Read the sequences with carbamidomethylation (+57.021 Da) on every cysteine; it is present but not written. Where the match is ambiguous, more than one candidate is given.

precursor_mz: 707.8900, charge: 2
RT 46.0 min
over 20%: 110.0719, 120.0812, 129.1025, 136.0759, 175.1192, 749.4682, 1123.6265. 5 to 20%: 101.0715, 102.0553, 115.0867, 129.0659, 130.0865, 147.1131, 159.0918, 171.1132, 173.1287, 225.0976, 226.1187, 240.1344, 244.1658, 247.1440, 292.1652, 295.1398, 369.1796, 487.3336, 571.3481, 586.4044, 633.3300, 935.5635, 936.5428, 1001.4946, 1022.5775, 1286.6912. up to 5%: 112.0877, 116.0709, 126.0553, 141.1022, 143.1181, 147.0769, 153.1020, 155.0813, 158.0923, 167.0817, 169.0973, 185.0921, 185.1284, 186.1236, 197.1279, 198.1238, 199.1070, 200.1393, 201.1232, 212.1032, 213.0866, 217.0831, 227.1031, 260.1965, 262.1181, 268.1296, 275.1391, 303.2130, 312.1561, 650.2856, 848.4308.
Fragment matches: 175.12: y1; 303.21: y2; 487.33: y4; 586.40: y5; 749.47: y6; 1022.58: y8; 1123.63: y9; 1286.69: y10; 292.17: b2; 158.09: y1-NH3; 275.14: b2-NH3; 112.09: Imm-R-NH3; 136.08: Imm-Y; 159.09: Imm-W
Interpretation: KYTSWYVALKR
Confidence: 0.90
Modifications: none
Chemical formula: C68H103N17O16
Calculated mass: 1413.7769 Da
Error: -8.1 ppm
Matched intensity: 32%
Bonds covered: 8 of 10
From protein: Fibroblast growth factor 2 (FGF2, P09038)
Taxon: Homo sapiens
Observed mass: 1413.765 Da

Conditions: The analysed material came from Homo sapiens. The sample: material: primary fibroblasts; treatment: interleukin 1-beta; extract: cytoplasmic fraction; method: Q Exactive, data-dependent, label-free. Enzymatic digestion was performed using trypsin. Fragmentation used: HCD.